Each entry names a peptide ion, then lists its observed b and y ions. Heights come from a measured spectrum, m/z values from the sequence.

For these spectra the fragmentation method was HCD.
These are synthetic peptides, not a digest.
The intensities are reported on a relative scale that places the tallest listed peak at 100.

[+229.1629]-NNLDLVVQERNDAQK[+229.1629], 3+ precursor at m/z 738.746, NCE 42
mz = 686.367, RelativeIntensity = 100, id = b4
mz = 376.276, RelativeIntensity = 75, id = y1
mz = 799.451, RelativeIntensity = 52, id = b5
mz = 575.371, RelativeIntensity = 41, id = y3
mz = 344.213, RelativeIntensity = 35, id = b1
mz = 458.256, RelativeIntensity = 30, id = b2
mz = 898.520, RelativeIntensity = 25, id = b6
mz = 764.936, RelativeIntensity = 20, id = y11^2
mz = 820.434, RelativeIntensity = 19, id = b12^2
mz = 504.334, RelativeIntensity = 15, id = y2
mz = 571.340, RelativeIntensity = 13, id = b3
mz = 804.441, RelativeIntensity = 12, id = y5
mz = 997.588, RelativeIntensity = 9, id = b7
mz = 480.775, RelativeIntensity = 7, id = y6^2
mz = 822.449, RelativeIntensity = 7, id = y12^2
mz = 658.860, RelativeIntensity = 6, id = y9^2
mz = 690.398, RelativeIntensity = 6, id = y4
mz = 705.899, RelativeIntensity = 5, id = b10^2
mz = 1316.712, RelativeIntensity = 5, id = y9

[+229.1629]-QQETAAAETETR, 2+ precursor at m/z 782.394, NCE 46
mz = 276.167, RelativeIntensity = 100, id = y2
mz = 175.119, RelativeIntensity = 78, id = y1
mz = 358.229, RelativeIntensity = 68, id = b1
mz = 787.415, RelativeIntensity = 50, id = b5
mz = 716.378, RelativeIntensity = 39, id = b4
mz = 615.330, RelativeIntensity = 38, id = b3
mz = 486.287, RelativeIntensity = 36, id = b2
mz = 858.452, RelativeIntensity = 36, id = b6
mz = 506.257, RelativeIntensity = 26, id = y4
mz = 929.489, RelativeIntensity = 14, id = b7
mz = 949.458, RelativeIntensity = 11, id = y9
mz = 777.374, RelativeIntensity = 8, id = y7
mz = 848.411, RelativeIntensity = 8, id = y8
mz = 405.209, RelativeIntensity = 7, id = y3
mz = 706.337, RelativeIntensity = 7, id = y6
mz = 635.299, RelativeIntensity = 5, id = y5
mz = 1058.532, RelativeIntensity = 5, id = b8
mz = 1206.560, RelativeIntensity = 4, id = y11
mz = 1389.670, RelativeIntensity = 4, id = b11
mz = 1078.501, RelativeIntensity = 3, id = y10

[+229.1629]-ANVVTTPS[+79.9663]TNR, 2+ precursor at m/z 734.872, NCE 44
mz = 415.250, RelativeIntensity = 100, id = b2
mz = 514.319, RelativeIntensity = 87, id = b3
mz = 175.119, RelativeIntensity = 73, id = y1
mz = 613.387, RelativeIntensity = 51, id = b4
mz = 301.207, RelativeIntensity = 47, id = b1
mz = 714.435, RelativeIntensity = 24, id = b5
mz = 390.210, RelativeIntensity = 12, id = y3
mz = 289.162, RelativeIntensity = 11, id = y2
mz = 815.482, RelativeIntensity = 8, id = b6

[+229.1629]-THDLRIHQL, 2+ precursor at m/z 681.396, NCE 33
mz = 583.304, RelativeIntensity = 100, id = b3
mz = 779.489, RelativeIntensity = 94, id = y6
mz = 615.849, RelativeIntensity = 27, id = b8^2
mz = 551.820, RelativeIntensity = 19, id = b7^2
mz = 331.218, RelativeIntensity = 15, id = b1
mz = 1031.574, RelativeIntensity = 13, id = y8
mz = 397.219, RelativeIntensity = 11, id = y3
mz = 666.405, RelativeIntensity = 6, id = y5
mz = 894.516, RelativeIntensity = 6, id = y7
mz = 426.748, RelativeIntensity = 5, id = b5^2
mz = 852.489, RelativeIntensity = 5, id = b5
mz = 260.160, RelativeIntensity = 4, id = y2
mz = 468.277, RelativeIntensity = 4, id = b2
mz = 510.303, RelativeIntensity = 4, id = y4
mz = 1102.632, RelativeIntensity = 3, id = b7
mz = 516.291, RelativeIntensity = 2, id = y8^2
mz = 696.388, RelativeIntensity = 2, id = b4
mz = 965.573, RelativeIntensity = 2, id = b6

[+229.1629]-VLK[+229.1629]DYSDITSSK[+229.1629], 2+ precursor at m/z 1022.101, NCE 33
mz = 914.608, RelativeIntensity = 100, id = b4
mz = 764.472, RelativeIntensity = 92, id = y5
mz = 1279.730, RelativeIntensity = 73, id = b7
mz = 1129.594, RelativeIntensity = 69, id = y8
mz = 857.985, RelativeIntensity = 65, id = y11^2
mz = 329.239, RelativeIntensity = 46, id = b1
mz = 376.276, RelativeIntensity = 38, id = y1
mz = 550.340, RelativeIntensity = 35, id = y3
mz = 651.387, RelativeIntensity = 35, id = y4
mz = 799.581, RelativeIntensity = 35, id = b3
mz = 463.308, RelativeIntensity = 27, id = y2
mz = 1244.621, RelativeIntensity = 27, id = y9
mz = 442.323, RelativeIntensity = 23, id = b2
mz = 966.531, RelativeIntensity = 19, id = y7
mz = 640.369, RelativeIntensity = 15, id = b7^2
mz = 801.443, RelativeIntensity = 15, id = y10^2
mz = 1077.671, RelativeIntensity = 15, id = b5
mz = 1392.814, RelativeIntensity = 15, id = b8
mz = 879.498, RelativeIntensity = 12, id = y6
mz = 1493.862, RelativeIntensity = 12, id = b9
mz = 747.434, RelativeIntensity = 8, id = b9^2
mz = 790.950, RelativeIntensity = 8, id = b10^2
mz = 1164.703, RelativeIntensity = 8, id = b6
mz = 1601.879, RelativeIntensity = 8, id = y10
mz = 1714.963, RelativeIntensity = 8, id = y11

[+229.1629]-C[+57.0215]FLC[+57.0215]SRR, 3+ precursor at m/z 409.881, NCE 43
mz = 390.201, RelativeIntensity = 100, id = b1
mz = 175.119, RelativeIntensity = 56, id = y1
mz = 537.269, RelativeIntensity = 31, id = b2
mz = 419.721, RelativeIntensity = 7, id = y6^2
mz = 650.353, RelativeIntensity = 5, id = b3
mz = 209.630, RelativeIntensity = 4, id = y3^2
mz = 418.252, RelativeIntensity = 4, id = y3
mz = 346.187, RelativeIntensity = 3, id = y5^2
mz = 289.645, RelativeIntensity = 2, id = y4^2
mz = 331.220, RelativeIntensity = 2, id = y2
mz = 578.283, RelativeIntensity = 2, id = y4
mz = 166.114, RelativeIntensity = 1, id = y2^2

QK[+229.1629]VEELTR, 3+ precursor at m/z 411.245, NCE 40
mz = 175.119, RelativeIntensity = 100, id = y1
mz = 518.293, RelativeIntensity = 50, id = y4
mz = 389.251, RelativeIntensity = 45, id = y3
mz = 647.336, RelativeIntensity = 44, id = y5
mz = 486.324, RelativeIntensity = 35, id = b2
mz = 276.167, RelativeIntensity = 34, id = y2
mz = 746.404, RelativeIntensity = 20, id = y6
mz = 552.335, RelativeIntensity = 6, id = y7^2
mz = 243.666, RelativeIntensity = 3, id = b2^2
mz = 293.200, RelativeIntensity = 3, id = b3^2